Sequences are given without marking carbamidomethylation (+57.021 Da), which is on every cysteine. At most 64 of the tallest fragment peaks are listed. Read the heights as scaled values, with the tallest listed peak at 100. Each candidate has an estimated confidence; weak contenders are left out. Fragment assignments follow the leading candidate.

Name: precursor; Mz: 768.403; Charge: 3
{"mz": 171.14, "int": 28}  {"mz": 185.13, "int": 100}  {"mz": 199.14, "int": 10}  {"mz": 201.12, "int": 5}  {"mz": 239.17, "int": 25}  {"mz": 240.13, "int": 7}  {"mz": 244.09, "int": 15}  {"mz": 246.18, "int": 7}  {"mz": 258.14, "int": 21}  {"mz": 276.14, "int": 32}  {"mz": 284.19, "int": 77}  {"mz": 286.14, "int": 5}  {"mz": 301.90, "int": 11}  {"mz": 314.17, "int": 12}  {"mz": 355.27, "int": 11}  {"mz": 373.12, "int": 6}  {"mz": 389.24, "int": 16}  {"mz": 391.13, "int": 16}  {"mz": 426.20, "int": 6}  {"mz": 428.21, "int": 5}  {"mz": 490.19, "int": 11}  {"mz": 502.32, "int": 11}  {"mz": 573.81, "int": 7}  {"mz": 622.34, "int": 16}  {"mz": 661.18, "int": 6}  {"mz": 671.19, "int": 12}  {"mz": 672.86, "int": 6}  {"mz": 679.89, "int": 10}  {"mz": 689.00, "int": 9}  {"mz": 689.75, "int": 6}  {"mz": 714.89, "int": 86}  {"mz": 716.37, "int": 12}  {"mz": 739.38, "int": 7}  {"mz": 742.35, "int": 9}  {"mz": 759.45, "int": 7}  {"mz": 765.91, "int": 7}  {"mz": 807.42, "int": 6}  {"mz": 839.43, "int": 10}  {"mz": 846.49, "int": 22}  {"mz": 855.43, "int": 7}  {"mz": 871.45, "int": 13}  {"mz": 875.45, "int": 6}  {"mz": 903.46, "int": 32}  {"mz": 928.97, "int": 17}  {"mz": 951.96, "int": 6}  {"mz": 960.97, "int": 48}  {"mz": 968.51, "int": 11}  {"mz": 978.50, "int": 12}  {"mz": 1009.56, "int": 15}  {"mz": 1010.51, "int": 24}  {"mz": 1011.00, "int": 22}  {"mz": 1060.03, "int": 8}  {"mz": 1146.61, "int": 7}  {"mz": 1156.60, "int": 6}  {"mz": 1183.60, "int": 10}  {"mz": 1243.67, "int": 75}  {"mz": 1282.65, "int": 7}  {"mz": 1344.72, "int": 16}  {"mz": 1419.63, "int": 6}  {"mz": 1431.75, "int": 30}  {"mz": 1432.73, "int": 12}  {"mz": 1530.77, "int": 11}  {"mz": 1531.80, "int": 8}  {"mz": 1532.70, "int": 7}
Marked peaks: 185.13 -> b2, 199.14 -> VV internal, 244.09 -> N[+0.9840]GA internal, 258.14 -> y2-H2O, 284.19 -> b3, 286.14 -> STP internal, 314.17 -> VVN[+0.9840] internal, 389.24 -> y3, 391.13 -> N[+0.9840]GAM[+15.9949] internal, 502.32 -> y4, 573.81 -> y10²⁺, 622.34 -> y11²⁺, 672.86 -> y12²⁺, 716.37 -> y13²⁺, 759.45 -> y7, 765.91 -> y14²⁺, 839.43 -> y15²⁺, 846.49 -> y8, 855.43 -> b9-NH3, 871.45 -> y17-CH4SO²⁺, 903.46 -> y17²⁺, 928.97 -> y18-CH4SO²⁺, 951.96 -> y18-H2O²⁺, 960.97 -> y18²⁺, 978.50 -> y19-CH4SO²⁺, 1009.56 -> y9, 1010.51 -> y19²⁺, 1060.03 -> y20²⁺, 1146.61 -> y10, 1243.67 -> y11, 1344.72 -> y12, 1431.75 -> y13
Best candidate: LAVVN[+0.9840]GAM[+15.9949]VSTPHYSSGLLIEK
Estimated confidence: 99%
Modified residues: deamidation on N5 and oxidation on M8 | Elemental formula: C102H167N25O33S | Theoretical neutral mass: 2302.1879 Da | Cleavages seen: 15 of 21 | Protein match: Mucin-2 (Muc2, Q80Z19) | Protein positions: 106-127 | Protein's organism: Mus musculus | Precursor neutral mass: 2302.187 Da | Stretches of unproven order: L1-A2, G6-A7, S16-L18, I20-K22

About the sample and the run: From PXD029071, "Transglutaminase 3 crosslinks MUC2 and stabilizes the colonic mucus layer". Material from Mus musculus was analysed. Experimental condition: strain: C57BL/6N; material: colonic mucus, MUC2 gel band; genotype: wild type. Proteolysis: trypsin. Tandem mass spectra were obtained on Q Exactive HF.